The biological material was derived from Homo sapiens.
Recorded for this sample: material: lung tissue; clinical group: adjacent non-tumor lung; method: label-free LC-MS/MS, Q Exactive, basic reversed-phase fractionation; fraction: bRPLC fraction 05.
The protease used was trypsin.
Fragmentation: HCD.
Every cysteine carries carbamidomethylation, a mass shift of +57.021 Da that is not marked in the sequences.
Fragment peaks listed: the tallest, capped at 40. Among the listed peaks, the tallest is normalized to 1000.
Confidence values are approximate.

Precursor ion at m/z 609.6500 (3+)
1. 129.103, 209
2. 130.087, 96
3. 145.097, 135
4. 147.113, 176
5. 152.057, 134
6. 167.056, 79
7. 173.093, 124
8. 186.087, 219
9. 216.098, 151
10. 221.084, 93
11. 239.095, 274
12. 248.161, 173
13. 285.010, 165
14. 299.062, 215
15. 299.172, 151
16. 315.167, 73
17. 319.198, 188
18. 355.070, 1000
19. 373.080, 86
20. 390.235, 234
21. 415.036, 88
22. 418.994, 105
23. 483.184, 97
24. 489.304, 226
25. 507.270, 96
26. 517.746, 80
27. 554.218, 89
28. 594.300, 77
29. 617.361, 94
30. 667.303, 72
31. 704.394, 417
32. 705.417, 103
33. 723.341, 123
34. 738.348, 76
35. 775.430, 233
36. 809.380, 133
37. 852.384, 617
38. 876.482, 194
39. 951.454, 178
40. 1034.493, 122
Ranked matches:
#1 (carb)-AALAHSEEVTASQVAATK, probability 90%
Modified residues: carbamylation on the N-terminus; Precursor error: +6.1 ppm; Source protein: Plectin (PLEC, Q15149); Position in protein: 2744-2761; Species: Homo sapiens; Order not shown by the fragments: A1-A2, A4-H5
Fragment annotation:
1. 129.103, 209 y1-H2O
2. 130.087, 96 y1-NH3
3. 145.097, 135 int. TA-CO
4. 147.113, 176 y1
5. 152.057, 134 ?
6. 167.056, 79 ?
7. 173.093, 124 int. TA
8. 186.087, 219 b2
9. 216.098, 151 int. SQ
10. 221.084, 93 ?
11. 239.095, 274 ?
12. 248.161, 173 y2
13. 285.010, 165 ?
14. 299.062, 215 ?
15. 299.172, 151 b3
16. 315.167, 73 int. SQV
17. 319.198, 188 y3
18. 355.070, 1000 ?
19. 373.080, 86 ?
20. 390.235, 234 y4
21. 415.036, 88 ?
22. 418.994, 105 ?
23. 483.184, 97 int. HSEE
24. 489.304, 226 y5
25. 507.270, 96 b5
26. 517.746, 80 b10-H2O(2+)
27. 554.218, 89 ?
28. 594.300, 77 b6
29. 617.361, 94 y6
30. 667.303, 72 ?
31. 704.394, 417 y7
32. 705.417, 103 ?
33. 723.341, 123 b7
34. 738.348, 76 ?
35. 775.430, 233 y8
36. 809.380, 133 ?
37. 852.384, 617 b8
38. 876.482, 194 y9
39. 951.454, 178 b9
40. 1034.493, 122 b10-H2O